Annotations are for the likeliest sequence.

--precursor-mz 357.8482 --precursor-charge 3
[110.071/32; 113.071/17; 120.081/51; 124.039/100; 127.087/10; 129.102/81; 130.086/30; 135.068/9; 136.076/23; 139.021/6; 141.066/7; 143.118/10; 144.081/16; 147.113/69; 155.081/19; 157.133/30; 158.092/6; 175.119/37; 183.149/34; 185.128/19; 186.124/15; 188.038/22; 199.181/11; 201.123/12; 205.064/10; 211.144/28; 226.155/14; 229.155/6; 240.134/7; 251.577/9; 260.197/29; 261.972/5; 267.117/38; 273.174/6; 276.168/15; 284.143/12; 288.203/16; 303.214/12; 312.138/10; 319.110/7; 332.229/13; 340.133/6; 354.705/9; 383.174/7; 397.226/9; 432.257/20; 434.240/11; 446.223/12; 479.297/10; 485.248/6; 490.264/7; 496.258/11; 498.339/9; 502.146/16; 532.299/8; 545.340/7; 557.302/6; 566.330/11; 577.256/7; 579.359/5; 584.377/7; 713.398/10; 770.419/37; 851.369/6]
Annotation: 147.113: y1; 332.229: y3; 479.297: y4; 566.330: y5; 713.398: y6; 770.419: y7; 434.240: y8++; 205.064: b2; 129.102: y1-H2O; 130.086: y1-NH3; 141.066: b2-CH4SO; 120.081: immonium F
Peptide call: GM(ox)PGFSFGKK 99%
Modifications: oxidation on M2
Elemental formula: C49H74N12O13S
Calculated mass: 1070.5219 Da
Share of listed intensity explained: 30%

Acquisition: Proteolysis: trypsin. Acquired on Orbitrap Exploris 480 with HCD.